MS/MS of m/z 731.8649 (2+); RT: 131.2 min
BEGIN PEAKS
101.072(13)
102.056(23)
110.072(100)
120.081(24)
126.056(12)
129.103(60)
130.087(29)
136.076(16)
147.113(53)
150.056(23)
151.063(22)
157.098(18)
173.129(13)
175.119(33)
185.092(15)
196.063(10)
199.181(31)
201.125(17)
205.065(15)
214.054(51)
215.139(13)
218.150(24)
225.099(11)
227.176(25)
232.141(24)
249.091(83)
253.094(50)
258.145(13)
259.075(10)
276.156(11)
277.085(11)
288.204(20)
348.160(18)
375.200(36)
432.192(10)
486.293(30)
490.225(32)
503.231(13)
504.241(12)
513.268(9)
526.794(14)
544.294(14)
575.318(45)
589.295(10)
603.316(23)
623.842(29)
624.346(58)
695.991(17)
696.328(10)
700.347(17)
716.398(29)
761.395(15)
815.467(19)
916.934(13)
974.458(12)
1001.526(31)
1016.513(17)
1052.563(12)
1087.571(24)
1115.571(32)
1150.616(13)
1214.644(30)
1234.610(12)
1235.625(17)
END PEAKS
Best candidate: TM[Oxidation]VNGEVLLDGGNK
Conf.: 99%
Precursor error: +1.3 ppm; Intensity explained: 33%; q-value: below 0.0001
Peaks accounted for:
m/z 249.091: b2
m/z 129.103: y1-H2O
m/z 147.113: y1
m/z 375.200: y4
m/z 1115.571: y11
m/z 490.225: y5
m/z 1001.526: y10
m/z 1214.644: y12
m/z 130.087: y1-NH3
m/z 716.398: y7
m/z 603.316: y6
m/z 102.056: Imm-E
m/z 815.467: y8
m/z 348.160: b3
m/z 185.092: b2-CH4SO

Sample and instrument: Material from Danio rerio was analysed. Recorded for this sample: material: whole brain homogenate. The sample was digested using trypsin. Measured on Q Exactive.